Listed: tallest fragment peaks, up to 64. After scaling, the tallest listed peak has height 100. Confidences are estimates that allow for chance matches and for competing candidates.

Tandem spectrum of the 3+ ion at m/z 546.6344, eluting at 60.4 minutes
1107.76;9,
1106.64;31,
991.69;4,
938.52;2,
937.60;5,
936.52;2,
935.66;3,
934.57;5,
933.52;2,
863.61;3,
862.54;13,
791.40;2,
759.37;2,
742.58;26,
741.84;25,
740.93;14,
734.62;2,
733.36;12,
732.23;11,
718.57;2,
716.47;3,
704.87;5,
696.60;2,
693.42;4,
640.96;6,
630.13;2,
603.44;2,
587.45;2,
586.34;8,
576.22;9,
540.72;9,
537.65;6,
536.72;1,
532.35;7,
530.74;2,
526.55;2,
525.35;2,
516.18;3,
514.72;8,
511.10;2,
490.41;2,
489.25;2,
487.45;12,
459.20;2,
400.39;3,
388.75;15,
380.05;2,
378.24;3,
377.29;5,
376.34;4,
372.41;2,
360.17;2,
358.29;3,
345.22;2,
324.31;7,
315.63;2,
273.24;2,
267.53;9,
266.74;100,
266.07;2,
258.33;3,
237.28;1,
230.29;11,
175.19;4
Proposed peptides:
1) [+229.1629]-QEVFEEDK[+229.1629]R [99%]
Modified residues: a TMT 6/10/11-plex tag on the N-terminus and a TMT 6/10/11-plex tag on K8
Error: -0.8 ppm
Explained intensity: 59%
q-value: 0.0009
Precursor neutral mass: 1636.881 Da
Order taken from the database: none
Annotated peaks:
1107.76;9 "b7 13C",
1106.64;31 "b7",
991.69;4 "b6",
938.52;2 "unknown",
937.60;5 "unknown",
936.52;2 "unknown",
935.66;3 "unknown",
934.57;5 "unknown",
933.52;2 "unknown",
863.61;3 "b5 13C",
862.54;13 "b5",
791.40;2 "unknown",
759.37;2 "unknown",
742.58;26 "unknown",
741.84;25 "unknown",
740.93;14 "unknown",
734.62;2 "unknown",
733.36;12 "b4",
732.23;11 "b8^2",
718.57;2 "unknown",
716.47;3 "b4-NH3",
704.87;5 "unknown",
696.60;2 "unknown",
693.42;4 "unknown",
640.96;6 "y8^2",
630.13;2 "unknown",
603.44;2 "unknown",
587.45;2 "b3 13C",
586.34;8 "b3",
576.22;9 "y7^2",
540.72;9 "prec-H2O^3",
537.65;6 "unknown",
536.72;1 "unknown",
532.35;7 "y2",
530.74;2 "unknown",
526.55;2 "unknown",
525.35;2 "unknown",
516.18;3 "unknown",
514.72;8 "unknown",
511.10;2 "unknown",
490.41;2 "unknown",
489.25;2 "unknown",
487.45;12 "b2 or b6-H2O^2",
459.20;2 "unknown",
400.39;3 "unknown",
388.75;15 "y4^2",
380.05;2 "unknown",
378.24;3 "unknown",
377.29;5 "unknown",
376.34;4 "unknown",
372.41;2 "unknown",
360.17;2 "unknown",
358.29;3 "b1",
345.22;2 "unknown",
324.31;7 "y3^2",
315.63;2 "unknown",
273.24;2 "unknown",
267.53;9 "unknown",
266.74;100 "y2^2",
266.07;2 "unknown",
258.33;3 "unknown",
237.28;1 "unknown",
230.29;11 "unknown",
175.19;4 "y1"

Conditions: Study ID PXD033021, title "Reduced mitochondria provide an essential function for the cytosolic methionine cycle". The sample was sourced from Paratrimastix pyriformis. Conditions of this sample: material: cells; tmt channels: differential centrifugation subcellular fractions (LOPIT). Digest: trypsin. The measurements used Orbitrap Fusion as the mass spectrometer and CID for fragmentation. Fragment tolerance: 0.5 m/z.